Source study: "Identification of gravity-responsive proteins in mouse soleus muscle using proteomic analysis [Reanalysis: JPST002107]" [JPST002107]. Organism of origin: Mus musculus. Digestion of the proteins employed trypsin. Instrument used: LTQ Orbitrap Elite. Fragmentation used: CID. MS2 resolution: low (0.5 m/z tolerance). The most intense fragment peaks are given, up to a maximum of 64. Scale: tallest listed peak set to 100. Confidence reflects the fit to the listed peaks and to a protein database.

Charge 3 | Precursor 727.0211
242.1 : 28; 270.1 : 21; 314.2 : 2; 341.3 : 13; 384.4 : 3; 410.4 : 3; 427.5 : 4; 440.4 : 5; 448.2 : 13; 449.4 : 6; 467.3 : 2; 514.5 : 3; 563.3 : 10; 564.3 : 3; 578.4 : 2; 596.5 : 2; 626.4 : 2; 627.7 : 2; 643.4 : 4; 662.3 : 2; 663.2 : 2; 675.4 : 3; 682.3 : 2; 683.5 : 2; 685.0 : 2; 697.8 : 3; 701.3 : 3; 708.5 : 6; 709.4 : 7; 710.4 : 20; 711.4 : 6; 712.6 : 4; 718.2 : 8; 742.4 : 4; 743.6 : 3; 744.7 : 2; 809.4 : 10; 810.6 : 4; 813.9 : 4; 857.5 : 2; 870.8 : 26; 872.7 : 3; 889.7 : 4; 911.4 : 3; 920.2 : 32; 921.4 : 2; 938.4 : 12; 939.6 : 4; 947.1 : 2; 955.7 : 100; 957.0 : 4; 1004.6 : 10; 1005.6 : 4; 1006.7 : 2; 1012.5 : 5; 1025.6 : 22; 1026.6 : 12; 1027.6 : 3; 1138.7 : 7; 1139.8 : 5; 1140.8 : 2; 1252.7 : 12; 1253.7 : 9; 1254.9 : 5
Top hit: (cam)-VLAVNQENERLMEEYER
Estimated confidence: medium
Identified fragments: 242.1 a2 | 270.1 b2 | 341.3 b3 | 440.4 b4 | 467.3 y3 | 563.3 y8(2+) | 578.4 y4-18 | 596.5 y4 | 682.3 b6 | 685.0 y10(2+) | 708.5 y5-17 | 870.8 y13(2+) | 920.2 y14(2+) | 938.4 b15(2+) | 955.7 y15(2+)